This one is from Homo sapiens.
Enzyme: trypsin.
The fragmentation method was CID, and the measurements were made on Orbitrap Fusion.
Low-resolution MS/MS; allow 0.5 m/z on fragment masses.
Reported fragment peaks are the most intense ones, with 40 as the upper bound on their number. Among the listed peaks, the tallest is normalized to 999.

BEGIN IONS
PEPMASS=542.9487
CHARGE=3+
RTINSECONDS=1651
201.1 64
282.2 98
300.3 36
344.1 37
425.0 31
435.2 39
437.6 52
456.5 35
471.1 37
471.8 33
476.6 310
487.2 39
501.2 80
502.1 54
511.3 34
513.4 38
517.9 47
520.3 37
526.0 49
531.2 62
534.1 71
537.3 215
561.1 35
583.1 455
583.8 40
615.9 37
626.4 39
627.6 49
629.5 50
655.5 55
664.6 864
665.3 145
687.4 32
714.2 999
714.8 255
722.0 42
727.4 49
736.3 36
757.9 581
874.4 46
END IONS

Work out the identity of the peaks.
513.4 → y2+
687.4 → y4+
501.2 → y7++
583.1 → y8++
664.6 → y9++
714.2 → y10++
476.6 → y10+++
757.9 → y11++
201.1 → b2+
300.3 → b3+
282.2 → b3-H2O+
537.3 → prec-H2O+++

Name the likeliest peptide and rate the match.
ISVYYNEASSHK[+229.1629] [almost certain, 99%]

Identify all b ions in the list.
b2 and b3.

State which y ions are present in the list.
y2, y4, y7, y8, y9, y10 and y11.